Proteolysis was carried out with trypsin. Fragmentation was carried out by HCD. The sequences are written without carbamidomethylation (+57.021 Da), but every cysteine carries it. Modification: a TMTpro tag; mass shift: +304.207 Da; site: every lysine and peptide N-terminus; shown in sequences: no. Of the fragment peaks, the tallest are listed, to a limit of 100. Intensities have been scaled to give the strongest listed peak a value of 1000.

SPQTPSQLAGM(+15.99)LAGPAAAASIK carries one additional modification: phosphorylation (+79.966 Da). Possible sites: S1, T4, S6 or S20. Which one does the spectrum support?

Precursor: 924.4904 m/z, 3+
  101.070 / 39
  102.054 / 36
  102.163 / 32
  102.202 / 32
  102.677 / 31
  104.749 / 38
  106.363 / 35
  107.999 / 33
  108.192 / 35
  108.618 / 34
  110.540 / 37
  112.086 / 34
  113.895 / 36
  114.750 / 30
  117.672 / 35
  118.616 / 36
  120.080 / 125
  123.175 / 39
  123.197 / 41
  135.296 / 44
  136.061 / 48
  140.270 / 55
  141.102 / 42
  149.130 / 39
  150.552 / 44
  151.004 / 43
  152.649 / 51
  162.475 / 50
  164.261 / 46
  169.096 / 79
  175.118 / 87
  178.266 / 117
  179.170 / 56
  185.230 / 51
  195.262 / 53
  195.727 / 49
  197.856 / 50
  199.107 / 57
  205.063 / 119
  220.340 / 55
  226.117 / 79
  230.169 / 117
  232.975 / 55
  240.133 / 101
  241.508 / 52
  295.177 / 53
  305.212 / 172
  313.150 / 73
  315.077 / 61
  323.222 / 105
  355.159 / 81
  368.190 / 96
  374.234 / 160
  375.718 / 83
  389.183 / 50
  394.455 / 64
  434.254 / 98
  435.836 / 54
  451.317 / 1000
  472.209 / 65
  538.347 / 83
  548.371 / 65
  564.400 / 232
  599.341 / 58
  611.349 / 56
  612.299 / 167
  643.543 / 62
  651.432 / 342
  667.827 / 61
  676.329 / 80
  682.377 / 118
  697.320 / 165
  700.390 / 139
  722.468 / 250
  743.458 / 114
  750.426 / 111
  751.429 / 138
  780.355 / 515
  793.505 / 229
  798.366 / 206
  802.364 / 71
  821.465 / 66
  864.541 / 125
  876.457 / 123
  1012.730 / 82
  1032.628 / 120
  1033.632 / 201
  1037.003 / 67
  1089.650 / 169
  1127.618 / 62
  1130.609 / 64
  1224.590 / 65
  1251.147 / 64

The answer is S1, corresponding to S(+79.97)PQTPSQLAGM(+15.99)LAGPAAAASIK. With the modification on S1 there is a fit to b1 at 472.209 and b3 at 697.320; with it on T4 there is not. Ion evidence (b1 at 472.209, b3 at 697.320 and b4 at 798.366) fits S1, not S6. The ions y3 at 651.432, y4 at 722.468 and y5 at 793.505 fit S1 and not S20.

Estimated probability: 99%
Peak identities: 101.070 Imm-Q | 226.117 internal AGP | 240.133 internal PAA | 305.212 tag ion | 313.150 internal PSQ | 389.183 internal LAGM(+15.99) | 451.317 y1 | 472.209 b1 | 564.400 y2 | 599.341 b3-98 | 651.432 y3 | 697.320 b3 | 700.390 b4-98 | 722.468 y4 | 780.355 b4-18 | 793.505 y5 | 798.366 b4 | 864.541 y6 | 1032.628 y8 | 1089.650 y9